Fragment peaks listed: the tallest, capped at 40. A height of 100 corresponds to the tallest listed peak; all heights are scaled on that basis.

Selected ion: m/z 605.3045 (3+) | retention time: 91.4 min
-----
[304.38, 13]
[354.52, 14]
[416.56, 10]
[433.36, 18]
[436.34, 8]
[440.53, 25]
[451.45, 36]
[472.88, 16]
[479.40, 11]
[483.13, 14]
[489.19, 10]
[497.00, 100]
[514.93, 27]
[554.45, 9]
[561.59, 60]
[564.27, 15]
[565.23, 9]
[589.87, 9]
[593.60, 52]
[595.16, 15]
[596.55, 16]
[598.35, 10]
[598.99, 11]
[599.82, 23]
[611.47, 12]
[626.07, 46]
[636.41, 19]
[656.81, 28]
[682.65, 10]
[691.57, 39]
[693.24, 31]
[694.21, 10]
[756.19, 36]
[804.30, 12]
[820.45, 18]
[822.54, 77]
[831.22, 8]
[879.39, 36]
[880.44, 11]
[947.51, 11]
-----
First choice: [TMTpro]-ALFAGDIEEMEER
Match confidence: confident, 99%
PTMs: a TMTpro tag on the N-terminus | Calculated mass: 1812.8889 Da | Error: +1.6 ppm | Bonds covered: 10 of 12 | Residues the ladder does not order: A1-L2, G5-D6
Ion assignments:
304.38	y2
433.36	y3
564.27	y4
693.24	y5
822.54	y6
554.45	y9²⁺
589.87	y10²⁺
489.19	b2
636.41	b3
879.39	b6
440.53	b6²⁺
497.00	b7²⁺
561.59	b8²⁺
626.07	b9²⁺
691.57	b10²⁺
756.19	b11²⁺
820.45	b12²⁺
694.21	y5 isotope
880.44	b6 isotope

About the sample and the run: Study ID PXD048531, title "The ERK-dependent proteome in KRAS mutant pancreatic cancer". Organism(s): Homo sapiens. The sample: material: cultured cells; health: pancreatic ductal adenocarcinoma (KRAS mutant); extract: total peptides (global proteome); multiplexed conditions: SCH772984 1 uM vs vehicle (DMSO), 1 h and 24 h; fraction: 8. Peptides were generated by digestion with trypsin. Spectra were recorded on Orbitrap Fusion Lumos using CID fragmentation. Fragment masses are of low resolution, good to about 0.5 m/z.